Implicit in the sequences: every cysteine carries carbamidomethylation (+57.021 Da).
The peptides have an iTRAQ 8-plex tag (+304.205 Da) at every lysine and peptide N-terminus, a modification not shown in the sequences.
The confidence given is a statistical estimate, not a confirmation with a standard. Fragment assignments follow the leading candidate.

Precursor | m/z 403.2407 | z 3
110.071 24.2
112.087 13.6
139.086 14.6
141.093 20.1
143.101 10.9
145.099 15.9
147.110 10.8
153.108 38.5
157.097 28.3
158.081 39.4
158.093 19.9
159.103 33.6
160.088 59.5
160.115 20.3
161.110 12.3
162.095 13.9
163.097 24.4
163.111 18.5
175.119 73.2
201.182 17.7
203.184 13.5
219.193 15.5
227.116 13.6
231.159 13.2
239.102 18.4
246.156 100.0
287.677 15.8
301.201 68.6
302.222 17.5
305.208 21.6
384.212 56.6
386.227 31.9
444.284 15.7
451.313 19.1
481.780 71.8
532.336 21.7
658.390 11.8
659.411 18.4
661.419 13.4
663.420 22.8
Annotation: 175.119 [y(1)+] | 246.156 [y(2)+] | 231.159 [b(1)++] | 661.419 [b(3)+] | 481.780 [b(6)++] | 158.093 [y(1)-NH3+] | 112.087 [imm(R-NH3)]
First choice: RLSVSDAR
Posterior probability: 55%
Alternatives: RTTPTTAR (prob. 10%)
The evidence is split between these peptides.

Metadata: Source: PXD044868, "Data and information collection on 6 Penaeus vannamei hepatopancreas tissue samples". The sample was obtained from Penaeus vannamei. Sample conditions: material: hepatopancreas; treatment: white spot syndrome virus infection; time: 12 h post infection. Protein digestion was performed with trypsin. These spectra were measured on Q Exactive HF.